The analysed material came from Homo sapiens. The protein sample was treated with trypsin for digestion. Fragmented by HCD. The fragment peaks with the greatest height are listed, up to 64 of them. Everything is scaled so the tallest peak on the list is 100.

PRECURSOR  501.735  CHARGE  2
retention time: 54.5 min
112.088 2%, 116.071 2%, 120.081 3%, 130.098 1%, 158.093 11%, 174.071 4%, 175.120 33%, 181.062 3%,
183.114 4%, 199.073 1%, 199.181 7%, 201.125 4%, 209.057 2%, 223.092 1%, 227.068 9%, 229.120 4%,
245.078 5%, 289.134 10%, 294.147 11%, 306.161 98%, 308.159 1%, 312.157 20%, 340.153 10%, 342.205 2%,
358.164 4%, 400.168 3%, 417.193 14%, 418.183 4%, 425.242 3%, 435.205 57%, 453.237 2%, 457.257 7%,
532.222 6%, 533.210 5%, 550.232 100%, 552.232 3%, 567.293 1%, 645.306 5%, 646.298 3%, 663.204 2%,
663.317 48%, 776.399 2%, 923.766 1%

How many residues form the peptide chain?
Residues: 8.

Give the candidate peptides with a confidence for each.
{"(pyro)-QDILDEMR": "99%"}

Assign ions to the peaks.
y4 at 550.232, y2 at 306.161, y3 at 435.205, y5 at 663.317, y1 at 175.120, a3 at 312.157, y3-H2O at 417.193, y1-NH3 at 158.093, b3 at 340.153, y2-NH3 at 289.134, b2 at 227.068, y4-H2O at 532.222, internal-DE at 245.078, y5-H2O at 645.306, y4-NH3 at 533.210, y3-NH3 at 418.183, internal-DI-CO at 201.125, internal-DI at 229.120, internal-LDE at 358.164, a4 at 425.242, y6 at 776.399, b4 at 453.237, immonium R-NH3 at 112.088, internal-DIL at 342.205, b2-H2O at 209.057, a2 at 199.073